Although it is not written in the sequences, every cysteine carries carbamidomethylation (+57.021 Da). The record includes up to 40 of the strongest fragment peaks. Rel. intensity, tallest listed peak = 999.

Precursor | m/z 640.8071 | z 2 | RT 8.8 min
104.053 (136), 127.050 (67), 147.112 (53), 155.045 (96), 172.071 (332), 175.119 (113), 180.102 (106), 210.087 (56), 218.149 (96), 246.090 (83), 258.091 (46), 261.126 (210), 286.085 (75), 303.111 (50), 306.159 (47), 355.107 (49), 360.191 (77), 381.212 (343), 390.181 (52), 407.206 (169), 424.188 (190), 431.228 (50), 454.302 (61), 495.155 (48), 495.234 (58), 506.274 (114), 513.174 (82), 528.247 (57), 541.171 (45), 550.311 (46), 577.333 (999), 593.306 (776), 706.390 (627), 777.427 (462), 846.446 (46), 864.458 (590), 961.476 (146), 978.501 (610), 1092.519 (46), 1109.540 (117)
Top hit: GNMNSAISVTMR
Confidence: 99%
Chemical formula: C50H89N17O18S2 | Calculated mass: 1279.6013 Da | Explained intensity: 63% | Cleavages seen: 10 of 11 | Neutral mass: 1279.600 Da | Order not shown by the fragments: G1-N2
Interpreted peaks:
104.05  imm M
155.05  b2-NH3
172.07  b2
175.12  y1
246.09  internal-NM
286.09  b3-NH3
303.11  b3
306.16  y2
390.18  y3-NH3
407.21  y3
506.27  y4
593.31  y5
706.39  y6
777.43  y7
846.45  y8-H2O
864.46  y8
961.48  y9-NH3
978.50  y9
1092.52  y10-NH3
1109.54  y10

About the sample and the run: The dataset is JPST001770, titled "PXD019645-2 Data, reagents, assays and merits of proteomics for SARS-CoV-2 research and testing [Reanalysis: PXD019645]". The study provides deep-scale proteomes of cell lines used in SARS-CoV-2 research (Calu-3, Caco-2, ACE2-transfected A549 and Vero E6) and follows proteome changes in Vero E6 cells on viral infection. It also builds spectral libraries for DIA and PRM assays of SARS-CoV-2 proteins. The digest was prepared with trypsin. Instrument for these spectra: Orbitrap Fusion Lumos.